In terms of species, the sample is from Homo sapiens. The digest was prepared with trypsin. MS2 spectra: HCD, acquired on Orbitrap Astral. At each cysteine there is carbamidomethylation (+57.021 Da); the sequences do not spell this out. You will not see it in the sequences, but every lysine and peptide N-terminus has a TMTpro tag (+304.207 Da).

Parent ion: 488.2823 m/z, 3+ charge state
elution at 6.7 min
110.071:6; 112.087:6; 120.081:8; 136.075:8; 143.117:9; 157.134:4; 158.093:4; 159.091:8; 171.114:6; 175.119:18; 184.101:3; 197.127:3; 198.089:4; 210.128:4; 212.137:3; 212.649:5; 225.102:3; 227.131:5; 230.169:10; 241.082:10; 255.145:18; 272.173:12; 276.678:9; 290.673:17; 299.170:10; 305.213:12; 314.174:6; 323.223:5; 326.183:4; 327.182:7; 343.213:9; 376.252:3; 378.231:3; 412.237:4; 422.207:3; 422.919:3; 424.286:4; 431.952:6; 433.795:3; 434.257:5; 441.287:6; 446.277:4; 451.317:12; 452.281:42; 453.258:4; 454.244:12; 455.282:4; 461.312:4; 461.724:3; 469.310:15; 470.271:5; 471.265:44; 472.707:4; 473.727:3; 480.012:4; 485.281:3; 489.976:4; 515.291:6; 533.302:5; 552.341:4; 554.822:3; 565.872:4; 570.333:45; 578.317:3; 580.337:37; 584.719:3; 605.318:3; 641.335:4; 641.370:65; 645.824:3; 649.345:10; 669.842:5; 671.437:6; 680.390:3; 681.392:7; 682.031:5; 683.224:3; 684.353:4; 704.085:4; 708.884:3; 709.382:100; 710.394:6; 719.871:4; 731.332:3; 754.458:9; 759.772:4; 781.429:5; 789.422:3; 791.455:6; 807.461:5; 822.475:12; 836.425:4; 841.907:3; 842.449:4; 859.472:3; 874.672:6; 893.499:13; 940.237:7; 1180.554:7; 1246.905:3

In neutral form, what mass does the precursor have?
The m/z less the proton mass (1.00728), all multiplied by 3, is 1461.825 Da.

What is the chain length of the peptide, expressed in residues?
Residue count: 10.

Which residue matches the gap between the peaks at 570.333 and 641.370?
It works out to 71.037, which fits alanine (A) (residue mass 71.037).

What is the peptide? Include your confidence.
1) FQELAVQAPR (0.99)

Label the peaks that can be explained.
112.087 (imm. R-NH3), 120.081 (imm. F), 158.093 (y(1)-NH3), 175.119 (y(1)), 255.145 (y(2)-NH3), 272.173 (y(2)), 299.170 (int(AVQ)), 305.213 (intact tag), 326.183 (y(3)-NH3), 343.213 (y(3)), 424.286 (a(1)), 452.281 (b(1)), 453.258 (y(4)-H2O), 454.244 (y(4)-NH3), 471.265 (y(4)), 552.341 (a(2)), 570.333 (y(5)), 580.337 (b(2)), 641.370 (y(6)), 681.392 (a(3)), 709.382 (b(3)), 754.458 (y(7)), 822.475 (b(4)), 893.499 (b(5))

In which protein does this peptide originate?
Leucine-rich repeat LGI family member 3 (LGI3, Q8N145), residues 505 to 514.

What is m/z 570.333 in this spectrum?
The ion y(5) gives the peak at m/z 570.333; it corresponds to the last 5 residues (VQAPR), charge 1+.